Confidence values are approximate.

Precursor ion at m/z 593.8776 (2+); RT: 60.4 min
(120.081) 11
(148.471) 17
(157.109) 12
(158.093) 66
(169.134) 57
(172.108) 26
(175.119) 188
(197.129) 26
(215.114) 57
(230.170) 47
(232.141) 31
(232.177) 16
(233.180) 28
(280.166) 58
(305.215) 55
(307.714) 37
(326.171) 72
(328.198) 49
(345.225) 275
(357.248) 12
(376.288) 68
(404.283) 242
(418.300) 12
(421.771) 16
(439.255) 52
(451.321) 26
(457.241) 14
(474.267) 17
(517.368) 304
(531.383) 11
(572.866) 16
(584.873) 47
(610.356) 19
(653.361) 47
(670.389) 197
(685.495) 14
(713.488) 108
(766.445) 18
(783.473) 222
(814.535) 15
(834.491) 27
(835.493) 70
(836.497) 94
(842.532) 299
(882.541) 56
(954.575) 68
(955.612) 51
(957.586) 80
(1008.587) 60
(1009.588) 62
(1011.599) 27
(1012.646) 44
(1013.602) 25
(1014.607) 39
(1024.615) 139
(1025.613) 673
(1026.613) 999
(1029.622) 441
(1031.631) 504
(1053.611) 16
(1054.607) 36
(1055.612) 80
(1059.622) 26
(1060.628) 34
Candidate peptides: {"[TMTpro]-VLPVELGR": "confident, 99%"}
Modified residues: a TMTpro tag on the N-terminus
Theoretical neutral mass: 1185.7406 Da
Matched intensity: 39%
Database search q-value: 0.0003
From protein: Acyl-CoA (8-3)-desaturase (Fads1, Q920L1)
Labelled peaks: y1 (175.12), y2 (232.14), y3 (345.23), y4 (474.27), y6 (670.39), y7 (783.47), b1 (404.28), b2 (517.37), b4 (713.49), b5 (842.53), b6 (955.61), b7 (1012.65), y1-H2O (157.11), y1-NH3 (158.09), y2-NH3 (215.11), y3-NH3 (328.20), y4-NH3 (457.24), y6-NH3 (653.36), y7-NH3 (766.45), a1 (376.29), a4 (685.50), a5 (814.54), precursor-H2O++ (584.87), int PVE (326.17), int LPVE (439.26), intact tag (305.22)

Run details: Species of origin: Mus musculus. Sample details: extract: streptavidin-enriched biotinylated proteins; fraction: fraction 7. The proteins had been digested by trypsin. These are HCD spectra.